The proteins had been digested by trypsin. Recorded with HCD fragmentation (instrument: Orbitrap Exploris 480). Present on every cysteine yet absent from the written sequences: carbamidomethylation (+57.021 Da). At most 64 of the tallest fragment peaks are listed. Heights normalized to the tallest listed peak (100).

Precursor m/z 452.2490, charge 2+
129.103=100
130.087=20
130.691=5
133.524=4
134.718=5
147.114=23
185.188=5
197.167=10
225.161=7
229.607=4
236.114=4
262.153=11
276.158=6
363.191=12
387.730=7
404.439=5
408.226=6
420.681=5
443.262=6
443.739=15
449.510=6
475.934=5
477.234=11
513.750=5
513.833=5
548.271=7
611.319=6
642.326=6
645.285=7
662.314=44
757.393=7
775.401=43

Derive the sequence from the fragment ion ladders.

For the precursor at m/z 452.2490 in charge state 2+, the neutral mass is 902.483 Da.

y-ion ladder, read starting at the C-terminus, from H2O plus a proton (19.018):
y1 147.114: +128.096 = K
y2 276.158: +129.044 = E
y3 363.191: +87.033 = S
y4 477.234: +114.043 = N
y5 548.271: +71.037 = A
y6 662.314: +114.043 = N
y7 775.401: +113.087 = L/I
Remainder from the last y ion to MH+: 128.09 = K

Sequence matched: KLNANSEK (theoretical mass 902.482 Da). Telling L from I takes more than these masses.

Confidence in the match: 99%
Marked peaks: 129.103 y1-H2O; 130.087 y1-NH3; 147.114 y1; 225.161 b2-NH3; 262.153 b5-H2O^2+; 276.158 y2; 363.191 y3; 443.739 p-NH3^2+; 477.234 y4; 548.271 y5; 611.319 b6-NH3; 645.285 y6-NH3; 662.314 y6; 757.393 b7; 775.401 y7